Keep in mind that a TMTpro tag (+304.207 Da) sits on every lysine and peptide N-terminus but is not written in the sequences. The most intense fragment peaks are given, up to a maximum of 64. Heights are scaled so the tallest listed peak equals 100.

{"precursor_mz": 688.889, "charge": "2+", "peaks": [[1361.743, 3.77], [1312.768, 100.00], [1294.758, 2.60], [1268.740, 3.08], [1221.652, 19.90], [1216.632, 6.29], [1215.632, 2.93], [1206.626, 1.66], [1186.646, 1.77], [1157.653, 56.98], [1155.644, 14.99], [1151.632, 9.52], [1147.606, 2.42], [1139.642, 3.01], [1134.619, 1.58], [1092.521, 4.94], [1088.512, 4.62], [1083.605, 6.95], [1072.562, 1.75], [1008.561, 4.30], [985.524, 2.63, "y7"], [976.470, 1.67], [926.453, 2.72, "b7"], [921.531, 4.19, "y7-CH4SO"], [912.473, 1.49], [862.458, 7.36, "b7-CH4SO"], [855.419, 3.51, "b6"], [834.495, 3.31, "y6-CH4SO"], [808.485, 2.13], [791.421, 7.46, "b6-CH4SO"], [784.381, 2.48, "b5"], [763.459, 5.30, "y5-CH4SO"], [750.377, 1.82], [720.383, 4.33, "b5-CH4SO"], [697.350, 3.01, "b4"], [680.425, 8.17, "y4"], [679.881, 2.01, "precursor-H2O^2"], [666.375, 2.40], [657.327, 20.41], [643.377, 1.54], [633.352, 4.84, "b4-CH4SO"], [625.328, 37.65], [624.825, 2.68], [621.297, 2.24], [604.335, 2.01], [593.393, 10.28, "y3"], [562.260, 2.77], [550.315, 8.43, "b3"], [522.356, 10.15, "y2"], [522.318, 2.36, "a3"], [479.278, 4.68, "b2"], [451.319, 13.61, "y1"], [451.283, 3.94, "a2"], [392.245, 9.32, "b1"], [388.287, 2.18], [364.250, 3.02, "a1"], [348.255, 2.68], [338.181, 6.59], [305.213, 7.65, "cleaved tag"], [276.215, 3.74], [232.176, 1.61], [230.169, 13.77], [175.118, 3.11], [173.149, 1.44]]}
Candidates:
* SSAM(+15.99)SAAK - 99%
Modifications: oxidation on M4 | Matched intensity: 27% | Bond coverage: 7 of 7 | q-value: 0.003 | Protein match: Malate dehydrogenase, cytoplasmic (Mdh1, P14152) | Location: 241-248 | Specificity: one end was not made by the enzyme | Residues the ladder does not order: none

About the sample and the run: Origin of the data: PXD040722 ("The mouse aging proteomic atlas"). The sample was sourced from Mus musculus. Digested with trypsin. The instrument in this experiment was Orbitrap Fusion Lumos.